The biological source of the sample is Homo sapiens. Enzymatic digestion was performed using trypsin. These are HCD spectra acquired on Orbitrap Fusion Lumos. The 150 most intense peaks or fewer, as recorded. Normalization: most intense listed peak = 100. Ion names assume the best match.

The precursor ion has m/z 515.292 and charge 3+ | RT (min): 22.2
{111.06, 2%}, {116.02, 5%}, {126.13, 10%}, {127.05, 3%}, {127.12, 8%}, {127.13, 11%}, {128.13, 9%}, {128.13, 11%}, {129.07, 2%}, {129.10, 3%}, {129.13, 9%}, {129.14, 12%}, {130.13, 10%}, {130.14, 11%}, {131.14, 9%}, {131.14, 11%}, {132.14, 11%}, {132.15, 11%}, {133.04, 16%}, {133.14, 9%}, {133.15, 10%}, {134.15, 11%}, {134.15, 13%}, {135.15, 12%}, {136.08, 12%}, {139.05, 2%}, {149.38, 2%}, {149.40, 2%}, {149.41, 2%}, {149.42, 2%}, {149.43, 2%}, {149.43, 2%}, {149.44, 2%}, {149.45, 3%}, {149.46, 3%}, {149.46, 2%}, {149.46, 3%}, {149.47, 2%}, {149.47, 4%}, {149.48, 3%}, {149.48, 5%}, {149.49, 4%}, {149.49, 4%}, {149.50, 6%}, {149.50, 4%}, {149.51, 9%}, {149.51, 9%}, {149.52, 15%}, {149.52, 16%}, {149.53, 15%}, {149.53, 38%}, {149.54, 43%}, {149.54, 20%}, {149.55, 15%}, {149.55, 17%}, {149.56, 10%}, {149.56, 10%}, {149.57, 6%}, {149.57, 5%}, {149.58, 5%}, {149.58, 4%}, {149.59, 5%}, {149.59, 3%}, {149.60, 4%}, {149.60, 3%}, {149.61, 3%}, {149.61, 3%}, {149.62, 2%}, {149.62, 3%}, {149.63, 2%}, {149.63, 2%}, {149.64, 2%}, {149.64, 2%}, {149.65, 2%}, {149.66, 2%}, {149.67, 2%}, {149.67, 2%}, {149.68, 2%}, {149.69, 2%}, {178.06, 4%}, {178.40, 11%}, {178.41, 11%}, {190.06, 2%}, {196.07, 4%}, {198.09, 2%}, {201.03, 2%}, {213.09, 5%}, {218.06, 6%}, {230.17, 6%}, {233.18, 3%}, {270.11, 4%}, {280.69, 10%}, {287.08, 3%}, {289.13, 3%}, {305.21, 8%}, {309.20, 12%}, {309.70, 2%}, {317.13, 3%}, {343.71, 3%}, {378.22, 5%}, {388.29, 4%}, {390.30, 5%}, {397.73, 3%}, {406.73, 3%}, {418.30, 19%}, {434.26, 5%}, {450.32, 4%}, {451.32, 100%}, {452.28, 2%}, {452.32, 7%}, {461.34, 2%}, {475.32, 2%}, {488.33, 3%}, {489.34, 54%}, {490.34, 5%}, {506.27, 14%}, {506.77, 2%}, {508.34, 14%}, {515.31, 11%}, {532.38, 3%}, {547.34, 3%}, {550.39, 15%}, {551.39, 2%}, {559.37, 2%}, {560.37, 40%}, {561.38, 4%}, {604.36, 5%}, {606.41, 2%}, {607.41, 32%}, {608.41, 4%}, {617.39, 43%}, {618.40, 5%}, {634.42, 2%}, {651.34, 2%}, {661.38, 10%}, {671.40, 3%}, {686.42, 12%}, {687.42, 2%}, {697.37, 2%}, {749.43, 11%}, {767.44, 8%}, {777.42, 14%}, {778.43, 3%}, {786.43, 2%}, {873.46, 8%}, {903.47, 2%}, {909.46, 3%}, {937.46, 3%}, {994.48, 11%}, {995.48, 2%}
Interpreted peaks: 451.32 = y1, 550.39 = y2, 607.41 = y3, 767.44 = y4, 418.30 = b1, 489.34 = b2, 560.37 = b3, 617.39 = b4, 777.42 = b5, 937.46 = b6, 994.48 = b7, 749.43 = y4-H2O, 390.30 = a1, 461.34 = a2, 532.38 = a3, 909.46 = a6, 317.13 = int. C(cam)GV, 133.04 = imm C(cam), 305.21 = tag ion, 126.13 = tag reporter, 127.12 = tag reporter, 127.13 = tag reporter, 128.13 = tag reporter, 128.13 = tag reporter, 129.13 = tag reporter, 129.14 = tag reporter, 130.13 = tag reporter, 130.14 = tag reporter, 131.14 = tag reporter, 131.14 = tag reporter, 132.14 = tag reporter, 132.15 = tag reporter, 133.14 = tag reporter, 133.15 = tag reporter, 134.15 = tag reporter, 134.15 = tag reporter, 135.15 = tag reporter, 452.32 = y1 iso1, 490.34 = b2 iso1, 551.39 = y2 iso1, 561.38 = b3 iso1, 608.41 = y3 iso1, 618.40 = b4 iso1, 778.43 = b5 iso1, 995.48 = b7 iso1
Hits:
1) (tmtpro)-LAAGC(cam)C(cam)GVK(tmtpro), 0.99
Mods: a TMTpro tag on the N-terminus, carbamidomethylation on C5, carbamidomethylation on C6 and a TMTpro tag on K9; Formula: C53[13C]14H116N14[15N]4O18S2; Calculated monoisotopic mass: 1542.8508 Da; Explained intensity: 51%; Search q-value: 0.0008; From protein: AMMECR1-like protein (AMMECR1L, Q6DCA0); Position in protein: 14-22